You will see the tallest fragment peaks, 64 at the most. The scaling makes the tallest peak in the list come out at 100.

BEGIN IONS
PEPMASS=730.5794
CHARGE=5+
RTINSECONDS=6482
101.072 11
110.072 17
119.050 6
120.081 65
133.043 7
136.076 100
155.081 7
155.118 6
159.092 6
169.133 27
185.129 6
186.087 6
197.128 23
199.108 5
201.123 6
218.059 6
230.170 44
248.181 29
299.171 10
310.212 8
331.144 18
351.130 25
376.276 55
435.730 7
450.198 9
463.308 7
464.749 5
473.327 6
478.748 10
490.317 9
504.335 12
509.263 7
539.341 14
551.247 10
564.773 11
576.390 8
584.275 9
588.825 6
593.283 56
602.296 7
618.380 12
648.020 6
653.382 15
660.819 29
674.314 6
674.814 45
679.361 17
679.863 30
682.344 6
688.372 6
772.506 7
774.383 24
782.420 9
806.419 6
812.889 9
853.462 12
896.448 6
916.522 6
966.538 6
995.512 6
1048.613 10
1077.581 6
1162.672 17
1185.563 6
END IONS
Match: (+229.16)-GEADAM(+15.99)SLDGGYIYIAGQC(+57.02)GLVPVLAENYK(+229.16)
Estimated probability: 0.90
Modified residues: a TMT 6/10/11-plex tag on the N-terminus, oxidation on M6, carbamidomethylation on C19 and a TMT 6/10/11-plex tag on K30 | Theoretical neutral mass: 3647.8257 Da | Matched intensity: 33% | Backbone bonds with an ion: 8 of 29 | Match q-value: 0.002 | Precursor neutral mass: 3647.861 Da
Ions assigned:
| m/z | ion |
|---|---|
| 101.07 | imm(Q) |
| 133.04 | imm(C(cam)) |
| 136.08 | imm(Y) |
| 230.17 | cleaved tag |
| 310.21 | internal-LVP |
| 331.14 | internal-C(+57.02)GL |
| 376.28 | y1 |
| 539.34 | y2 |
| 602.30 | b4 |
| 653.38 | y3 |
| 782.42 | y4 |
| 853.46 | y5 |
| 966.54 | y6 |
| 1162.67 | y8 |
| 1185.56 | b11-CH4SO |

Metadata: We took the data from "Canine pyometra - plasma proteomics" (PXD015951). Sampled organism(s): Canis lupus familiaris. Lithium-heparin plasma; BCA, reduction (DTT), alkylation (IAA), acetone precipitation, trypsin digestion; TMT sixplex labelling with pooled internal standard at 126; nanoLC C18 50 cm, 120 min gradient; Q Exactive Plus DDA Top8 positive mode, HCD. Experimental condition: material: blood plasma. The digest was prepared with trypsin. Mass spectrometer: Q Exactive Plus.